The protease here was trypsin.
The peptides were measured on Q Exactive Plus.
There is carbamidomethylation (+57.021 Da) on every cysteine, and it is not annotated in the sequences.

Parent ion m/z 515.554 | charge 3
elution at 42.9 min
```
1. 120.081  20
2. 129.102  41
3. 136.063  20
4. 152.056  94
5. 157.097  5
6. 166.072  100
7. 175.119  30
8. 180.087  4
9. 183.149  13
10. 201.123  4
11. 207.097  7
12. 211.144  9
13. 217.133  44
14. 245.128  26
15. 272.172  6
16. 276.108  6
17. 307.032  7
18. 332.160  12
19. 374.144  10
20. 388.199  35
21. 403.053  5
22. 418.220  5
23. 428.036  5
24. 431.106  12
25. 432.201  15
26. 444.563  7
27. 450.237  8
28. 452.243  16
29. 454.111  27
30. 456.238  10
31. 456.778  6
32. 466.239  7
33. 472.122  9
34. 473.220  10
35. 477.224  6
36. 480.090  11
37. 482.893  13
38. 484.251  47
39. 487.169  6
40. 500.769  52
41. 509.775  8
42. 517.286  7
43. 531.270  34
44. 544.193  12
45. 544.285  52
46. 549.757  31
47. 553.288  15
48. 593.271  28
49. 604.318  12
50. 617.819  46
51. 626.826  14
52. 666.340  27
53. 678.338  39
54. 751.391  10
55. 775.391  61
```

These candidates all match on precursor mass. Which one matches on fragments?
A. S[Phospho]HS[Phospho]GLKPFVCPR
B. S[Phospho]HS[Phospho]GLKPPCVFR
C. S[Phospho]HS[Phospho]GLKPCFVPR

Answer: A (S[Phospho]HS[Phospho]GLKPFVCPR).

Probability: 99%
Fragment annotation:
175.119,y1+
272.172,y2+
432.201,y3+
531.270,y4+
678.338,y5+
775.391,y6+
388.199,y6++
452.243,y7++
431.106,b4-H3PO4+
544.193,b5-H3PO4+
482.893,precursor-H3PO4+++
120.081,imm. F